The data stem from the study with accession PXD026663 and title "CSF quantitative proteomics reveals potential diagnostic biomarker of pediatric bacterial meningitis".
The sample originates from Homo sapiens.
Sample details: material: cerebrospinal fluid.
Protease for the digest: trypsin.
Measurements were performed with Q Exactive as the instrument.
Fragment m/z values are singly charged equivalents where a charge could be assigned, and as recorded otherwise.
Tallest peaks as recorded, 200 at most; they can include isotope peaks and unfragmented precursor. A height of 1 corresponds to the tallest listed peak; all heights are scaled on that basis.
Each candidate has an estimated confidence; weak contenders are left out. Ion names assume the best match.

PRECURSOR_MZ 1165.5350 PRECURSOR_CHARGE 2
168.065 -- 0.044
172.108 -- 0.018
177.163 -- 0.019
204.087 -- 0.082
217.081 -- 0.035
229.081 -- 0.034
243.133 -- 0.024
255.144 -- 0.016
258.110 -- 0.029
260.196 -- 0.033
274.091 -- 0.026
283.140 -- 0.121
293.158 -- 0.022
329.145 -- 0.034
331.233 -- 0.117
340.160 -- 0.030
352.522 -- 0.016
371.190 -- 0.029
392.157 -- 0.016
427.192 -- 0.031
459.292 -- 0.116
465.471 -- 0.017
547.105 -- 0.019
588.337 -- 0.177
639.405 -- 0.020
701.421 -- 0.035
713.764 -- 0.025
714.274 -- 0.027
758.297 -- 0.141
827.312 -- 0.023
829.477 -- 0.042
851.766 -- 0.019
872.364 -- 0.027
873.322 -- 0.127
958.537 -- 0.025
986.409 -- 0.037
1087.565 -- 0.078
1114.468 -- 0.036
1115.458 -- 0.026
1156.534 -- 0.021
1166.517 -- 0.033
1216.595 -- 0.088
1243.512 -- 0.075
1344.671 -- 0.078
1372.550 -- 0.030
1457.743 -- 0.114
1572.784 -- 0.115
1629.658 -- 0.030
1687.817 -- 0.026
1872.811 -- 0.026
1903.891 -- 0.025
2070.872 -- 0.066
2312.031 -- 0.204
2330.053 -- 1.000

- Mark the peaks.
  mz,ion
260.196,y2 +IK
331.233,y3 +A
459.292,y4 +Q
588.337,y5 +E
701.421,y6 +I
829.477,y7 +Q
958.537,y8 +E
1087.565,y9 +E
1216.595,y10 +E
1344.671,y11 +Q
1457.743,y12 +L
1572.784,y13 +D
1687.817,y14 +D
1903.891,y16 +SE
283.140,b3 +PGQ
340.160,b4 +G
427.192,b5 +S
758.297,b8 +SED
873.322,b9 +D
986.409,b10 +L
1114.468,b11 +Q
1243.512,b12 +E
1372.550,b13 +E
1629.658,b15 +EQ
2070.872,b19
255.144,a3
1156.534,parent-18^2
217.081,internal-SE
243.133,internal-IE
258.110,internal-QE
329.145,internal-EQA
371.190,internal-LQE

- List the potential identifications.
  {"PGQGSSEDDLQEEEQIEQAIK": "99%"}

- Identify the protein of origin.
  Secretogranin-2 (SCG2, P13521), residues 528 to 548.

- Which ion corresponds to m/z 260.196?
  The annotation at m/z 260.196 is y2, which stands for the last 2 residues (IK), charge 1+.

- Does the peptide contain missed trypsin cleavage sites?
  No missed cleavages.